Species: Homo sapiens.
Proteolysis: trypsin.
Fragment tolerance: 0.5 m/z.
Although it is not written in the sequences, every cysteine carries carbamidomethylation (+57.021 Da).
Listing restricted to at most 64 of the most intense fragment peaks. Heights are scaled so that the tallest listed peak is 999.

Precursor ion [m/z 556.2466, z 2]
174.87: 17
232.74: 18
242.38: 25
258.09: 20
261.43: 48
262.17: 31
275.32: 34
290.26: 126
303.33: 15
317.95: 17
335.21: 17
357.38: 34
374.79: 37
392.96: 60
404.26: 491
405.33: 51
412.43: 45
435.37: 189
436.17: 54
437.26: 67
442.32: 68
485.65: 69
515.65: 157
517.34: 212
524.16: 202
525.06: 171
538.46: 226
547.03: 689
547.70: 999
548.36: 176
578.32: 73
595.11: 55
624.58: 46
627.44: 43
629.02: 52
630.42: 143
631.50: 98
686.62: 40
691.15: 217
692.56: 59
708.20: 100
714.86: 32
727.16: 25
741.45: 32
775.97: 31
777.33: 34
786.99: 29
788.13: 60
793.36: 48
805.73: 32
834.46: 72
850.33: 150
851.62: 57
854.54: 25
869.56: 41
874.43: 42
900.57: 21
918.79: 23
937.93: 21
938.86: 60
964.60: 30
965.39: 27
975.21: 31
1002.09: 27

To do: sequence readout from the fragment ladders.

The precursor is at m/z 556.2466, its charge is 2+, and its neutral mass is 1110.479 Da.

y series, C-terminal end first, starting from the mass of water plus a proton (19.018):
y2 290.26: +271.24 = maybe D + R; order not shown
y3 404.26: +114.00 = N
y4 517.34: +113.08 = L/I
y5 630.42: +113.08 = L/I
y6 793.36: +162.94 = tentatively Y
y7 850.33: +56.97 = G
y8 964.60: +114.27 = N
Intact peptide (MH+) less the final y ion: 146.89 = tentatively F, or M(+15.99)

Sequence with mass gaps: <gap 146.89>NG<gap 162.94>LLN<gap 271.24>. L = Leu or Ile.

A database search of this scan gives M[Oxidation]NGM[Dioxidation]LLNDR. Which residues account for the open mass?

146.89 = M[Oxidation] (calculated 147.035)
162.94 = M[Dioxidation] (calculated 163.030)
271.24 = DR (calculated 271.128)
Calculated mass 1110.480 Da; observed 1110.479 Da.

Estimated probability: 90%
Peak annotations: 290.26: y2 | 404.26: y3 | 517.34: y4 | 630.42: y5 | 793.36: y6 | 850.33: y7 | 964.60: y8 | 262.17: b2 | 578.32: b5-17 | 547.70: precursor-18^2+ | 405.33: y3 isotope